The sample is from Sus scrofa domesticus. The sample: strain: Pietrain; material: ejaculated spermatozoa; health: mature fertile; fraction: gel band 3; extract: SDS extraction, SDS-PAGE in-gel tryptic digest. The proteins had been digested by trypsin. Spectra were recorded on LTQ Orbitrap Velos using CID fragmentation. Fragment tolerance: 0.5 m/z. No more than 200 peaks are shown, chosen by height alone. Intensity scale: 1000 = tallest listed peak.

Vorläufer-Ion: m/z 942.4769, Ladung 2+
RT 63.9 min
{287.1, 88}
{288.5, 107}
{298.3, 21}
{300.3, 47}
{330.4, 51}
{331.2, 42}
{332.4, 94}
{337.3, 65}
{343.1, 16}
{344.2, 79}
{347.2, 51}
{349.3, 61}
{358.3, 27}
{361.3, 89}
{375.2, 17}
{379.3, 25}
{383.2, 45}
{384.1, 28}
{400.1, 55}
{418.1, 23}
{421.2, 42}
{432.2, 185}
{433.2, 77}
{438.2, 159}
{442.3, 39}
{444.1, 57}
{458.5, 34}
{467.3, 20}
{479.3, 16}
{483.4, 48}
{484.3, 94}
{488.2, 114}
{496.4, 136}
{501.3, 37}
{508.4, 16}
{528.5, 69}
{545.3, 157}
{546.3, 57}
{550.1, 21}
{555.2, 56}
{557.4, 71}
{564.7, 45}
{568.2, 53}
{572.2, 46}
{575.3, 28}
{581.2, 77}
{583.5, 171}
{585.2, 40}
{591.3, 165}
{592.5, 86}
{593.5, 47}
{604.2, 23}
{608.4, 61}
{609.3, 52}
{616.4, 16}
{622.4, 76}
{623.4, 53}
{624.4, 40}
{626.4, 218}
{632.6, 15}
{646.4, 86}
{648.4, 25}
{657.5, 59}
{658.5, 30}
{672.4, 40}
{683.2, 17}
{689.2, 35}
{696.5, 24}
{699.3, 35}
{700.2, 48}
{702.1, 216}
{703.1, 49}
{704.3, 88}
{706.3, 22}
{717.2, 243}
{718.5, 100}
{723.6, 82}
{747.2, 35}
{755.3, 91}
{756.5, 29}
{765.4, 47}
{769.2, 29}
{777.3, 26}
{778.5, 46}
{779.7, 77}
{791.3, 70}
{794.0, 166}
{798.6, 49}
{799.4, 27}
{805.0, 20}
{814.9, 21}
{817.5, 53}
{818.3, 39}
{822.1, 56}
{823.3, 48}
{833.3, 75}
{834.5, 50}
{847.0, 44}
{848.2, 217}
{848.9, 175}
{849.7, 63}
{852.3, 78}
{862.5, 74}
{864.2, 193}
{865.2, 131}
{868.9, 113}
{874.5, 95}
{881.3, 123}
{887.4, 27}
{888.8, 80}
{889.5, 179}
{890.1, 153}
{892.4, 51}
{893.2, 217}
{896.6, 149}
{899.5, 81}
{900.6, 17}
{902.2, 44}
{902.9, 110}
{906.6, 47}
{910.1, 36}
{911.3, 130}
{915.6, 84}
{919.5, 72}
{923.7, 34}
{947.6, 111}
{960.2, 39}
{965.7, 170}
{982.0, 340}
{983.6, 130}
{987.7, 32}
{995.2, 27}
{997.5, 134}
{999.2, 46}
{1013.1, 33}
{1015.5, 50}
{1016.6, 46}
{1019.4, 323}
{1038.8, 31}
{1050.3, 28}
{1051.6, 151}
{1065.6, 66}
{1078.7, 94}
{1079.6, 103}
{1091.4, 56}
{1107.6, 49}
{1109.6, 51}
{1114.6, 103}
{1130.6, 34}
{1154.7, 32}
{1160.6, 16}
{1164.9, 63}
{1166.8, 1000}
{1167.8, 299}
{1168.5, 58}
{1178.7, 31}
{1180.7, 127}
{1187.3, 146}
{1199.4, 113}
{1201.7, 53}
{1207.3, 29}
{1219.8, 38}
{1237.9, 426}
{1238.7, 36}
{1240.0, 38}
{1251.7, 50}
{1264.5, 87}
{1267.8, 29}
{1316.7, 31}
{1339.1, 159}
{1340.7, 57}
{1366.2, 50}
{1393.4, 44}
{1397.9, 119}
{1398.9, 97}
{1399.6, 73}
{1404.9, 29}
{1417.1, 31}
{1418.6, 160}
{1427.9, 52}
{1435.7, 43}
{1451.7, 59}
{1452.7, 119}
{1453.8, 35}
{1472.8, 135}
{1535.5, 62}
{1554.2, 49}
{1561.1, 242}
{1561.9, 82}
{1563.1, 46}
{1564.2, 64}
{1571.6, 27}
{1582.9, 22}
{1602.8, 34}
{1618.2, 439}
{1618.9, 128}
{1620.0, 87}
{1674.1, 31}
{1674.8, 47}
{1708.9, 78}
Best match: HQGYC[+57.0215]APSNPLLLAWR selected as M+1
Probability: 0.99
Alternative assignments: none
Modified residues: carbamidomethylation on C5
Chemical formula: C85H127N25O22S
Theoretical neutral mass: 1881.9308 Da
Bonds covered: 10 of 15
Precursor neutral mass: 1882.939 Da (M+1 peak)
Peak identities: y2 at 361.3, y3 at 432.2, y4 at 545.3, y7 at 868.9, y10 at 1166.8, y11 at 1237.9, y12 at 1397.9, y13 at 1561.1, y14 at 1618.2, b5 at 646.4, b6 at 717.2, b9 at 1015.5, b13 at 1451.7, b15 at 1708.9, y8-NH3 at 965.7, y9-H2O at 1051.6, y11-H2O at 1219.8, b6-NH3 at 700.2, b9-H2O at 997.5, y4 M+1 at 546.3, y10 M+1 at 1167.8, y11 M+1 at 1238.7, y12 M+1 at 1398.9, y13 M+1 at 1561.9